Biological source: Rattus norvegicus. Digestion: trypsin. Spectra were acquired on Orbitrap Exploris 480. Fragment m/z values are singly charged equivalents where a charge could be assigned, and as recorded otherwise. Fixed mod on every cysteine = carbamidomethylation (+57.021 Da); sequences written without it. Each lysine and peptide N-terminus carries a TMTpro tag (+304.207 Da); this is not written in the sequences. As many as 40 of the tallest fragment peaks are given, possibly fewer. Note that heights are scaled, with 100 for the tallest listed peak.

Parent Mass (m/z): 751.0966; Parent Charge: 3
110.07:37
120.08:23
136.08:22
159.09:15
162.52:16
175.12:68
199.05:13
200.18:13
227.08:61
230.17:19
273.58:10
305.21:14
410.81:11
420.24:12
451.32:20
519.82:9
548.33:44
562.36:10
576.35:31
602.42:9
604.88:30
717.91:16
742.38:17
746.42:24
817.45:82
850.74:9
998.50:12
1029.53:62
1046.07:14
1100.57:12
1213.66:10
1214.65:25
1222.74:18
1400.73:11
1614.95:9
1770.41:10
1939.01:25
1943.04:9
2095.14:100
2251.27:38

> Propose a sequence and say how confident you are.
DKWLAPDGLIFPDR, secure, 99%

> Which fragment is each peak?
175.12 is y1; 817.45 is y7; 1029.53 is y9; 1100.57 is y10; 1213.66 is y11; 420.24 is b1; 519.82 is b3^2; 576.35 is b4^2; 1222.74 is b5; 717.91 is b7^2; 746.42 is b8^2; 2251.27 is precursor; 120.08 is imm(F); 159.09 is imm(W); 305.21 is intact tag